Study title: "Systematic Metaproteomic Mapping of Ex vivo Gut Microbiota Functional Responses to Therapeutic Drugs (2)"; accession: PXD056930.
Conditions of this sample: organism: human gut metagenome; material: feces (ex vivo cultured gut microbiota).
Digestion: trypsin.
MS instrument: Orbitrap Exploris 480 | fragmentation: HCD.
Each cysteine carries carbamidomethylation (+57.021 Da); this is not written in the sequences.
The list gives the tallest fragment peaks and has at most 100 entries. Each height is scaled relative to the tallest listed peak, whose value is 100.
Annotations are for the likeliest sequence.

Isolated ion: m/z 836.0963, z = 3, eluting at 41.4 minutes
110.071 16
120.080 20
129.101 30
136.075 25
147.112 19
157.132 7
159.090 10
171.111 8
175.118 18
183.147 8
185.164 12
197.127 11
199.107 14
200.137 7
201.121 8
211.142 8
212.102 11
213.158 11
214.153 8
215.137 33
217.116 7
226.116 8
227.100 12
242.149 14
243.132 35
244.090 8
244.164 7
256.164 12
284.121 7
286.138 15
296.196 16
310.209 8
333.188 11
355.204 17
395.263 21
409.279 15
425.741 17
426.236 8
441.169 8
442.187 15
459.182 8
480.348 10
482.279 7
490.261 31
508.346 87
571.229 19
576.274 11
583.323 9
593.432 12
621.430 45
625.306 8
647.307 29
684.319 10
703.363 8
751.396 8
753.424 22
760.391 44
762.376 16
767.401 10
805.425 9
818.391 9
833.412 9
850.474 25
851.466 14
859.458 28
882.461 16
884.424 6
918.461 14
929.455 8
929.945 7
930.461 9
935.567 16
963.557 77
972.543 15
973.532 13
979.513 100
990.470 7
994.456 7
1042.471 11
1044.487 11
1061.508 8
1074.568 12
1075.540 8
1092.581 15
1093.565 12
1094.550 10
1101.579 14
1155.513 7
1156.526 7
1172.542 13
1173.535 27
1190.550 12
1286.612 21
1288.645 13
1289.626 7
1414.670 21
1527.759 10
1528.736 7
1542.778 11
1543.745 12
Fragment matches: 979.513 y_9; 243.132 b_2; 215.137 a_2; 490.261 y_9^2; 129.101 y_1-H2O; 1173.535 b_11; 753.424 y_7; 1286.612 b_12; 1414.670 b_13; 120.080 F immonium; 147.112 y_1; 355.204 y_3; 110.071 H immonium; 882.461 y_8; 1092.581 y_10; 1074.568 y_10-H2O; 1042.471 b_10; 1527.759 b_14; 767.401 y_14-H2O^2; 583.323 y_5; 201.121 y_2-NH3; 1156.526 b_11-H2O 13C; 1155.513 b_11-H2O; 284.121 int(PEG); 200.137 y_2-H2O; 884.424 b_8
Candidates:
1. LEAGQTFHASMLQLPEGIEVHAK, confident
Intensity explained: 32%; Bonds covered: 12 of 22; Precursor neutral mass: 2505.267 Da